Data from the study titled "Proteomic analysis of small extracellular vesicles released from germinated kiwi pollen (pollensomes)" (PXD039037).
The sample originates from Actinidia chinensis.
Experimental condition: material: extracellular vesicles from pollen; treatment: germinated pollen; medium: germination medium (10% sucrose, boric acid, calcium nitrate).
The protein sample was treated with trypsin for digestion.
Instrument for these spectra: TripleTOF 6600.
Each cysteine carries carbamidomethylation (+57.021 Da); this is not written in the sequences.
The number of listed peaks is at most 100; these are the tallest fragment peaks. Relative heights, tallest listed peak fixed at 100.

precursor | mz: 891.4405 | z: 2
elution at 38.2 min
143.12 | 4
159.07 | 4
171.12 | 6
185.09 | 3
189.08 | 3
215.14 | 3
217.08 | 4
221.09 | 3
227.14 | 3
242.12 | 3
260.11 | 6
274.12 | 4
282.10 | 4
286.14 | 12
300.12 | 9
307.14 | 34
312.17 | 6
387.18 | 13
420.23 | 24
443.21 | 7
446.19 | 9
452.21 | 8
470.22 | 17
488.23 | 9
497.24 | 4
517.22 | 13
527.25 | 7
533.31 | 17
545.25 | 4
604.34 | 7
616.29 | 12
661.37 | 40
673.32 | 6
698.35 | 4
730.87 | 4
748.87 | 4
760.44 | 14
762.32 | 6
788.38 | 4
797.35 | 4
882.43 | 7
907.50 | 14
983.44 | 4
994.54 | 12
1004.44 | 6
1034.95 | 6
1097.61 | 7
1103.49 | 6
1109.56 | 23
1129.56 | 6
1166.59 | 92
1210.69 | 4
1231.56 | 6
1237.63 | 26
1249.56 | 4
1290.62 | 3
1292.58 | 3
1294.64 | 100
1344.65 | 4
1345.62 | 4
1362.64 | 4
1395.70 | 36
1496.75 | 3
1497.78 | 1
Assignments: a2 at 143.12 | b2 at 171.12 | int DT at 217.08 | int LC at 274.12 | b3 at 286.14 | y2 at 307.14 | b4 at 387.18 | y3 at 420.23 | b5-H2O at 470.22 | b5 at 488.23 | b6-H2O at 527.25 | y4 at 533.31 | b6 at 545.25 | y5 at 604.34 | b7 at 616.29 | y6 at 661.37 | b8 at 673.32 | y14²⁺ at 698.35 | y15²⁺ at 748.87 | y7 at 760.44 | p-H2O²⁺ at 882.43 | y8 at 907.50 | y9 at 994.54 | b11-H2O at 1004.44 | b12-H2O at 1103.49 | y10 at 1109.56 | y11 at 1166.59 | b14-H2O at 1231.56 | y12 at 1237.63 | b14 at 1249.56 | y13 at 1294.64 | b15-H2O at 1344.65 | b15 at 1362.64 | y14 at 1395.70 | y15 at 1496.75
Candidate: AVDTTGAGDSFVGALLCK [very high, 99%]
Mods: only the fixed ones
Chemical formula: C76H124N20O27S
Calculated mass: 1780.8666 Da
Intensity explained: 80%
Bonds covered: 15 of 17
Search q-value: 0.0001
Protein's organism: Actinidia chinensis
Residues the ladder does not order: A1-V2, C17-K18